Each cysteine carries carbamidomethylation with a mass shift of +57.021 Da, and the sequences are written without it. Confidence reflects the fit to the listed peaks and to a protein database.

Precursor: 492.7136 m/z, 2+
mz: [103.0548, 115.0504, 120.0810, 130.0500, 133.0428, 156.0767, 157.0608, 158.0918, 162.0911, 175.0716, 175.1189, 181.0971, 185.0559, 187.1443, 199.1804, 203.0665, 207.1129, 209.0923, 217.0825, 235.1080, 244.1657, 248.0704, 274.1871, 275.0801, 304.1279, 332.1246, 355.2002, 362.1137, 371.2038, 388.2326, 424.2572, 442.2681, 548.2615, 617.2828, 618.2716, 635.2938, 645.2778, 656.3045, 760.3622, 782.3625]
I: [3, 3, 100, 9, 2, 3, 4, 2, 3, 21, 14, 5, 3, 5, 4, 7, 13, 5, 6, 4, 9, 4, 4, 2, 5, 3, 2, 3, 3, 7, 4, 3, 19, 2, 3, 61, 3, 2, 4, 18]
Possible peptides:
1. DSFSCNVR (secure, 99%)
PTMs: only the fixed ones
Calculated monoisotopic mass: 983.4131 Da
Mass error: -0.4 ppm
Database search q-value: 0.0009
Cleavage: one end was not made by the enzyme
Order not shown by the fragments: D1-S2
Peak assignments: 175.1189 [y1], 274.1871 [y2], 388.2326 [y3], 548.2615 [y4], 635.2938 [y5], 782.3625 [y6], 203.0665 [b2], 158.0918 [y1-NH3], 371.2038 [y3-NH3], 617.2828 [y5-H2O], 618.2716 [y5-NH3], 185.0559 [b2-H2O], 332.1246 [b3-H2O], 175.0716 [a2], 207.1129 [internal SF-CO], 235.1080 [internal SF], 248.0704 [internal SC], 275.0801 [internal CN], 362.1137 [internal SCN], 120.0810 [Imm-F], 133.0428 [Imm-C(cam)]

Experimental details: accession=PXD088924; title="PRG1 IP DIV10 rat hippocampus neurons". The sample was sourced from Rattus norvegicus. The sample: material: primary hippocampal neurons, immunoprecipitate; time: 10 days in vitro. Proteolysis was carried out with trypsin. The instrument was Q Exactive HF-X. Charge deconvolution was applied to those fragments whose charge was readable.